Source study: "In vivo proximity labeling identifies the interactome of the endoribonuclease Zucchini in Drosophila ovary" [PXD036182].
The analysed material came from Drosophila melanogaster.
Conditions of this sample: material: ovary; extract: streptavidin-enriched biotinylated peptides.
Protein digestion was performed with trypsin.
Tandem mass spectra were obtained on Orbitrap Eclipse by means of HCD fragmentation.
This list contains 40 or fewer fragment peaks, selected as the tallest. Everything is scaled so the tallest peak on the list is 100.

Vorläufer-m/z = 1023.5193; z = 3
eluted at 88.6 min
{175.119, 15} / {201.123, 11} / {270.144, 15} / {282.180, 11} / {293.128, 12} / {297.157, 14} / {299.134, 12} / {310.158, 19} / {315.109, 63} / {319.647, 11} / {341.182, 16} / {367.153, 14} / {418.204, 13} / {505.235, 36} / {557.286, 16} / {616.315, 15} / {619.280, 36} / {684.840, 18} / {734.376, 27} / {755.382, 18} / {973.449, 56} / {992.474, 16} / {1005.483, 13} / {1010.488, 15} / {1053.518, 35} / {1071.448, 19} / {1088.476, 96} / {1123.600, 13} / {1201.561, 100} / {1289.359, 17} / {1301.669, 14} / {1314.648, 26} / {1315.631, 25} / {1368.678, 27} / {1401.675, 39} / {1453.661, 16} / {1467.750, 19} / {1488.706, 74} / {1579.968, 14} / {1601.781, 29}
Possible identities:
1. LSSAPTPTPSNPFAVLSSLIDK(+226.08)NSNER (90%)
Chemical formula: C133H214N36O45S; Mass error: +2.5 ppm
Ion assignments:
* 1201.561 = y8+
* 1088.476 = y7+
* 1488.706 = y11+
* 973.449 = y6+
* 1401.675 = y10+
* 505.235 = y4+
* 619.280 = y5+
* 1053.518 = b11+
* 1601.781 = y12+
* 1368.678 = b14+
* 1314.648 = y9+
* 1071.448 = y7-NH3+
* 1467.750 = b15+
* 557.286 = b6+
* 341.182 = b4-H2O+
* 270.144 = b3-H2O+
* 175.119 = y1+
* 418.204 = y3+
* 299.134 = int. PSN
* 201.123 = b2+